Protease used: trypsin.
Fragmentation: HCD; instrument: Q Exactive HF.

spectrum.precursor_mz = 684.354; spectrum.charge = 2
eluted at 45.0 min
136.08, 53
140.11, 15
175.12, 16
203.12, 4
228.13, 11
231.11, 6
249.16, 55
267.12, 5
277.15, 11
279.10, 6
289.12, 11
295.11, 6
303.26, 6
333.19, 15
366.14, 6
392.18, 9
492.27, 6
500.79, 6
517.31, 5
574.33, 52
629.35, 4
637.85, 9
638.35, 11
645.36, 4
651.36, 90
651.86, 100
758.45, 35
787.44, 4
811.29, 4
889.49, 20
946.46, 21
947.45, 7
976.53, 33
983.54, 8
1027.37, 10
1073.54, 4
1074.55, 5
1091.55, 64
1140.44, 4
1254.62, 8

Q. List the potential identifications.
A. LYDSMK[Propionyl]GK[Propionyl]GTR (confidence 0.90)

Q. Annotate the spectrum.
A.
| m/z | ion |
|---|---|
| 136.08 | Y immonium |
| 175.12 | y1 |
| 249.16 | a2 |
| 277.15 | b2 |
| 279.10 | internal YD |
| 333.19 | y3 |
| 392.18 | b3 |
| 517.31 | y4 |
| 574.33 | y5 |
| 758.45 | y6 |
| 889.49 | y7 |
| 976.53 | y8 |
| 1073.54 | y9-H2O |
| 1074.55 | y9-H2O 13C |
| 1091.55 | y9 |
| 1254.62 | y10 |

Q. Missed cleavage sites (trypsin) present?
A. None.

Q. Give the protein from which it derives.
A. Annexin A2 (ANXA2, P07355), residues 274 to 284; it is shared, with other genes numbering 1.

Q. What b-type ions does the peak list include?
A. b2 and b3.

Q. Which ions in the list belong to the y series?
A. y1, y3, y4, y5, y6, y7, y8, y9 and y10.